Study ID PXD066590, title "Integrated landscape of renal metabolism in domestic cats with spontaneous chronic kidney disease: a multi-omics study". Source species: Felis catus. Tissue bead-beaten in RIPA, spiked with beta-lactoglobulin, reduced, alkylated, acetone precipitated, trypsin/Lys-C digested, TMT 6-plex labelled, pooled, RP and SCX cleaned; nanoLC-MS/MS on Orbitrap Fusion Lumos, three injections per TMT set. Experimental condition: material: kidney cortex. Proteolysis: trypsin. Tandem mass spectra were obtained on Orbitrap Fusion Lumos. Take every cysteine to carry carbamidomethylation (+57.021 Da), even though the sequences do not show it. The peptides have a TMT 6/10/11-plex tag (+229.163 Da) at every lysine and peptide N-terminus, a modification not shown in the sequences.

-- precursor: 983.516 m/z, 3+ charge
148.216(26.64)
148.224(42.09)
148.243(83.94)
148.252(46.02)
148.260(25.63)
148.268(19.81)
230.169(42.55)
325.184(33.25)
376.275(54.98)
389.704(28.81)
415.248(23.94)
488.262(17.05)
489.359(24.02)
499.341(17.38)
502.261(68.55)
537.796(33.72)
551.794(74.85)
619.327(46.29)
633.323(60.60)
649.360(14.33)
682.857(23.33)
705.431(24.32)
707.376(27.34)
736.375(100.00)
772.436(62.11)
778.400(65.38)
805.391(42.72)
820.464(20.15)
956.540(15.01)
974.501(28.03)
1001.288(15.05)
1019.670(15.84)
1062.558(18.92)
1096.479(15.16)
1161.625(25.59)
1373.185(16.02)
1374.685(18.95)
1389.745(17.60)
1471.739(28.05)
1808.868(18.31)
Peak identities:
| m/z | ion |
|---|---|
| 230.169 | intact tag |
| 325.184 | b4²⁺ |
| 376.275 | y1 |
| 389.704 | b5²⁺ |
| 415.248 | b2 |
| 502.261 | b7²⁺ |
| 551.794 | b8²⁺ |
| 633.323 | b9²⁺ |
| 649.360 | b4 |
| 682.857 | b10²⁺ |
| 707.376 | y4 |
| 736.375 | y11²⁺ |
| 778.400 | b5 |
| 820.464 | y5 |
| 1374.685 | y10 |
| 1471.739 | y11 |
Rank 1: GQPHEPQVYVLPPAQEELSEN[+0.9840]K - highly likely, 95%
Modifications: deamidation on N21
Calculated monoisotopic mass: 2947.5333 Da
Bond coverage: 12 of 21
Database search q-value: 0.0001
Order taken from the database: G1-Q2, P3-H4, P6-Q7, P13-E17, S19-N21